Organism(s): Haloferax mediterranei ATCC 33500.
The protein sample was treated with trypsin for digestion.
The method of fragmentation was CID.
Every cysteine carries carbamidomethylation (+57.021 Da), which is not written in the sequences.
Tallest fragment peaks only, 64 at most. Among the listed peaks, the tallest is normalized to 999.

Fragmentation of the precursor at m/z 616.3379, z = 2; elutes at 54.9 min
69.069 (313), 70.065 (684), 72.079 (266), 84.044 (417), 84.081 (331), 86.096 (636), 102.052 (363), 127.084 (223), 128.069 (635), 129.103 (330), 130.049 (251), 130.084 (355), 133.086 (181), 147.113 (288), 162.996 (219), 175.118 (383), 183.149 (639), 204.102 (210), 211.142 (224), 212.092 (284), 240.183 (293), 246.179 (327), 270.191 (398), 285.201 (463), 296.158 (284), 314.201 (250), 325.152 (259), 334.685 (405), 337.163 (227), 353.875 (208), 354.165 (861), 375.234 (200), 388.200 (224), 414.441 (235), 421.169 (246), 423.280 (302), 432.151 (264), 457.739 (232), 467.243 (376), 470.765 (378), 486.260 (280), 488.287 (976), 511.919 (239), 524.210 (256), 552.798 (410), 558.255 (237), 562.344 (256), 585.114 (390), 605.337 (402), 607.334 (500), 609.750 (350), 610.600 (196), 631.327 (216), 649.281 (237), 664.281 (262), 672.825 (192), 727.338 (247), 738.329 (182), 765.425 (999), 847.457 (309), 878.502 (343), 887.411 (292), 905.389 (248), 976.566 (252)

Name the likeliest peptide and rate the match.
(fo)-VEPLPHADVVK
Posterior probability: 0.90

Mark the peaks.
70.065 is immonium P, 72.079 is immonium V, 84.044 is immonium E-H2O, 84.081 is immonium K-NH3, 86.096 is immonium L/I, 128.069 is b1, 129.103 is y1-H2O, 130.084 is y1-NH3, 147.113 is y1, 246.179 is y2, 334.685 is y6++, 354.165 is b3, 467.243 is b4, 488.287 is y9++, 552.798 is y10++, 607.334 is precursor-H2O++, 765.425 is y7, 878.502 is y8, 887.411 is b8

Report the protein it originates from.
Succinate dehydrogenase (sdhB, I3R8D6), residues 141 to 151.

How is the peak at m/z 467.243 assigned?
m/z 467.243 is b4: the first 4 residues (VEPL), charge 1+.